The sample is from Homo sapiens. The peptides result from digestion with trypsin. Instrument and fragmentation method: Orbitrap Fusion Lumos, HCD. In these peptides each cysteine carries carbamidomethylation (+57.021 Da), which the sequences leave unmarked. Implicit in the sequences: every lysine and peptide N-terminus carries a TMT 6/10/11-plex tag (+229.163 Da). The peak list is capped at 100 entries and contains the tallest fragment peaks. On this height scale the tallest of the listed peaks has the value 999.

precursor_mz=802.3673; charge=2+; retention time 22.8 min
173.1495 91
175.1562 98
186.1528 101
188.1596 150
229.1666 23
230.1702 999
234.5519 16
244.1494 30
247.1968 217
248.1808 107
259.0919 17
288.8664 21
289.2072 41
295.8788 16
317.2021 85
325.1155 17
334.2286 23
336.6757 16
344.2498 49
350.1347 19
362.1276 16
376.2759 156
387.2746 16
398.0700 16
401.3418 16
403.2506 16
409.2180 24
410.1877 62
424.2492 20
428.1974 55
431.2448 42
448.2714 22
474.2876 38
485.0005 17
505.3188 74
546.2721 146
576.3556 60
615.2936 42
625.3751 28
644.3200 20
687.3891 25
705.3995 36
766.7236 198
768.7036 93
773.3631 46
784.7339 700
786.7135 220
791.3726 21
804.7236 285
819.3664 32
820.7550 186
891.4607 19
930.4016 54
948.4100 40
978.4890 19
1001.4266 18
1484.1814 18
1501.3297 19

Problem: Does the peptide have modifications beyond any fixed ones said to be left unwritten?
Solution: Yes. Reportable: phosphorylation on S4.

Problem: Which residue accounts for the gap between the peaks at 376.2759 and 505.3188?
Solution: The observed gap, 129.0429, agrees with the residue mass of glutamate (E), 129.0426.

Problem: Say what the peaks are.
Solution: 376.2759 is y1, 505.3188 is y2, 576.3556 is y3, 705.3995 is y4, 891.4607 is y6, 317.2021 is b1, 431.2448 is b2, 546.2721 is b3, 687.3891 is y4-H2O, 615.2936 is b4-H3PO4, 930.4016 is b7-H3PO4, 289.2072 is a1, 403.2506 is a2, 230.1702 is cleaved tag

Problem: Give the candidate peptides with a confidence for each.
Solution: {"SNDS(ph)GEEAEK": "firm"}

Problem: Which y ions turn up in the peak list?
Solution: y1, y2, y3, y4 and y6.

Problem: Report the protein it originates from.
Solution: F-actin-uncapping protein LRRC16A (CARMIL1, Q5VZK9), residues 1357 to 1366.

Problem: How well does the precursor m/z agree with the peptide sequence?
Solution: The theoretical value, m/z 802.3663, yields a relative error of +1.3 ppm.